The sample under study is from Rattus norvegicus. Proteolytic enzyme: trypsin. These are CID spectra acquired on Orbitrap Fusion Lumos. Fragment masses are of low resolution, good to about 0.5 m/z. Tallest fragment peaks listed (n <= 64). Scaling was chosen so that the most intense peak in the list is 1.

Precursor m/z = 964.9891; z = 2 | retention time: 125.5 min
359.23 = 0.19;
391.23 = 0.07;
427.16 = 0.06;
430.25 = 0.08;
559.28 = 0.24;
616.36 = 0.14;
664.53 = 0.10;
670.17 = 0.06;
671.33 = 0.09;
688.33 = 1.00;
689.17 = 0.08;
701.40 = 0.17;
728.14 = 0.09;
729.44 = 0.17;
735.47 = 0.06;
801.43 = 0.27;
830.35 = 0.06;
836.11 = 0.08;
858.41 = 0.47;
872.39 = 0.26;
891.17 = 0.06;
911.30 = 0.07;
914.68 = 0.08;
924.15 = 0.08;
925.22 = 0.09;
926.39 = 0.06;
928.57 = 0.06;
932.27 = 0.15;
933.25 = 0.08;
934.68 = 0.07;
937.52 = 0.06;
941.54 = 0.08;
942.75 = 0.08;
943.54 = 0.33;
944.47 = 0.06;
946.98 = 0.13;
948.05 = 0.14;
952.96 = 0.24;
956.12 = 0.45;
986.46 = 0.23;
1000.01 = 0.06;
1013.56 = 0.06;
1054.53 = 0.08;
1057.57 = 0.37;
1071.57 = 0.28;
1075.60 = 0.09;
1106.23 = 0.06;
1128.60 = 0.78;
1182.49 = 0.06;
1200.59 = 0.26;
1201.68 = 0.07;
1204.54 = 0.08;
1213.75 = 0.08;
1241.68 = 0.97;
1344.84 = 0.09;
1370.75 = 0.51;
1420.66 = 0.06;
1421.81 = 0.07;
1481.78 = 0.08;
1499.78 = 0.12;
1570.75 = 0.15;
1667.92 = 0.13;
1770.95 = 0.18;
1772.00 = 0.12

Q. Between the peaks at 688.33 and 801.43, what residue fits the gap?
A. Taking the difference yields 113.10, in agreement with leucine or isoleucine (L/I), residue mass 113.08.

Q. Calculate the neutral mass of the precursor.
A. 1927.964 Da, found by subtracting 1.00728 from the m/z and multiplying the difference by 2.

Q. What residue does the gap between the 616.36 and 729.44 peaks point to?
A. Taking the difference yields 113.08, in agreement with leucine or isoleucine (L/I), residue mass 113.08.

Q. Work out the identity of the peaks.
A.
359.23,b1+
391.23,y3+
430.25,b2+
559.28,b3+
616.36,b4+
671.33,y6-NH3+
688.33,y6+
689.17,y6+ M+1
701.40,a5+
729.44,b5+
801.43,y7+
830.35,a6+
858.41,b6+
872.39,y8+
943.54,y9+
944.47,y9+ M+1
956.12,precursor-H2O++
986.46,b7+
1054.53,y10-NH3+
1057.57,b8+
1071.57,y10+
1128.60,b9+
1182.49,y11-H2O+
1200.59,y11+
1201.68,y11+ M+1
1213.75,a10+
1241.68,b10+
1370.75,y13+
1481.78,y14-H2O+
1499.78,y14+
1570.75,y15+
1667.92,b14+

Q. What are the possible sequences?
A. [+229.1629]-EAEGLEQAALPAEESR [99%]

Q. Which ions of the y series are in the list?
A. y3, y6, y7, y8, y9, y10, y11, y13, y14 and y15.

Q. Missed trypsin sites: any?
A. No, none.

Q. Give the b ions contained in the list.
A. b1, b2, b3, b4, b5, b6, b7, b8, b9, b10 and b14.